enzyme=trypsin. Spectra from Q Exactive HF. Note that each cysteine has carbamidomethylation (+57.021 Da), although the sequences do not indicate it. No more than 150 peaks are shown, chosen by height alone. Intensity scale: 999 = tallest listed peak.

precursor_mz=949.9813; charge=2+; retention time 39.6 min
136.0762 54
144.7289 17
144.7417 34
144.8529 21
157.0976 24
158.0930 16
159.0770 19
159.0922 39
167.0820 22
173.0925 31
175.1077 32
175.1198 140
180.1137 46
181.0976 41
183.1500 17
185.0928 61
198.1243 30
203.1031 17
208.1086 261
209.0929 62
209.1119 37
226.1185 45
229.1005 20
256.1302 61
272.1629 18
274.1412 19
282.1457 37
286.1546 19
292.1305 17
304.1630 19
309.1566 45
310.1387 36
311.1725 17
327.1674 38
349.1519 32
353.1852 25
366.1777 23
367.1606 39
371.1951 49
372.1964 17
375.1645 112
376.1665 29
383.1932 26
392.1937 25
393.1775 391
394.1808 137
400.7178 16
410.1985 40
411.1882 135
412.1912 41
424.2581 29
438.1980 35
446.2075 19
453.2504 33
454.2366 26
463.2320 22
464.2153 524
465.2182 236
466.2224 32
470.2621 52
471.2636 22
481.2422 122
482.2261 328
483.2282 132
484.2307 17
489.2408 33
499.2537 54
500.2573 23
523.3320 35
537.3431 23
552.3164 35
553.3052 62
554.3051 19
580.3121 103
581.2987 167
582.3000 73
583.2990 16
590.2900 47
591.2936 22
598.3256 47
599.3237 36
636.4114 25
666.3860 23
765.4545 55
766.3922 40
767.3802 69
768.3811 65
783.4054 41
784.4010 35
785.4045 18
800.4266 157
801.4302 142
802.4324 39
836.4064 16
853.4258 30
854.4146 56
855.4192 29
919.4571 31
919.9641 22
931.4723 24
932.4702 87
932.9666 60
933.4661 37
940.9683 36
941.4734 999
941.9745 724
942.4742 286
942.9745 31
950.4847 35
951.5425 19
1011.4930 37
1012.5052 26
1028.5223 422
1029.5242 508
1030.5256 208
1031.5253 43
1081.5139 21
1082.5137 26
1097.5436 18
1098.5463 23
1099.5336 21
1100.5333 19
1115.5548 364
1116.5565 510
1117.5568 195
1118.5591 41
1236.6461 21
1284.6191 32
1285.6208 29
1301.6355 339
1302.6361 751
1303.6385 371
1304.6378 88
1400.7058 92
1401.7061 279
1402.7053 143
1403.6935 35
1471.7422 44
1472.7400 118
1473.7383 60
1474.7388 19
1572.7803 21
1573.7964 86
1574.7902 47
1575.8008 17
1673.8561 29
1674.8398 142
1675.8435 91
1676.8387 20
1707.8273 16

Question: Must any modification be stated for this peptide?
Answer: No.

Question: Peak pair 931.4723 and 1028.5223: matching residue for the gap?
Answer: The spacing of 97.0500 matches proline (P), whose residue mass is 97.0528.

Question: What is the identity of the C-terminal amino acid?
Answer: Arginine, R.

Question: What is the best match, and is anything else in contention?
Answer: QPTTAVWSPMPLTNAER - confident

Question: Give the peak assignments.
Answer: [(157.10, "int. SP-CO"), (158.09, "y(1)-NH3"), (159.09, "W immonium"), (167.08, "int. SP-H2O"), (173.09, "int. TA"), (175.11, "int. TT-CO"), (175.12, "y(1)"), (185.09, "int. SP"), (198.12, "a(2)"), (203.10, "int. TT"), (208.11, "b(2)-H2O"), (209.09, "b(2)-NH3"), (209.11, "b(2)-H2O M+1"), (226.12, "b(2)"), (229.10, "int. PM"), (256.13, "int. TTA-H2O"), (272.16, "int. TAV"), (274.14, "int. TTA"), (286.15, "y(2)-H2O"), (304.16, "y(2)"), (309.16, "b(3)-H2O"), (310.14, "b(3)-NH3"), (327.17, "b(3)"), (371.20, "int. PTTA"), (372.20, "int. PTTA M+1"), (411.19, "b(4)-NH3"), (412.19, "b(4)-NH3 M+1"), (470.26, "int. PTTAV"), (471.26, "int. PTTAV M+1"), (481.24, "b(5)-H2O"), (482.23, "b(5)-NH3"), (483.23, "b(5)-NH3 M+1"), (484.23, "b(5)-NH3 M+2"), (489.24, "y(4)"), (499.25, "b(5)"), (500.26, "b(5) M+1"), (580.31, "b(6)-H2O"), (581.30, "b(6)-NH3"), (582.30, "b(6)-NH3 M+1"), (583.30, "b(6)-NH3 M+2"), (590.29, "y(5)"), (591.29, "y(5) M+1"), (598.33, "b(6)"), (599.32, "b(6) M+1"), (766.39, "b(7)-H2O"), (767.38, "b(7)-NH3"), (768.38, "b(7)-NH3 M+1"), (783.41, "y(7)-NH3"), (800.43, "y(7)"), (801.43, "y(7) M+1"), (802.43, "y(7) M+2"), (853.43, "b(8)-H2O"), (854.41, "b(8)-NH3"), (855.42, "b(8)-NH3 M+1"), (931.47, "y(8)"), (940.97, "parent-H2O 2+"), (941.47, "parent-NH3 2+"), (941.97, "parent-NH3 2+ M+1"), (942.47, "parent-NH3 2+ M+2"), (942.97, "parent-NH3 2+ M+3"), (1011.49, "y(9)-NH3"), (1012.51, "y(9)-NH3 M+1"), (1028.52, "y(9)"), (1029.52, "y(9) M+1"), (1030.53, "y(9) M+2"), (1031.53, "y(9) M+3"), (1081.51, "b(10)-H2O"), (1082.51, "b(10)-NH3"), (1097.54, "y(10)-H2O"), (1098.55, "y(10)-H2O M+1"), (1099.53, "b(10)"), (1100.53, "b(10) M+1"), (1115.55, "y(10)"), (1284.62, "y(11)-NH3"), (1285.62, "y(11)-NH3 M+1"), (1301.64, "y(11)"), (1400.71, "y(12)"), (1471.74, "y(13)"), (1572.78, "y(14)"), (1673.86, "y(15)"), (1707.83, "b(16)-NH3")]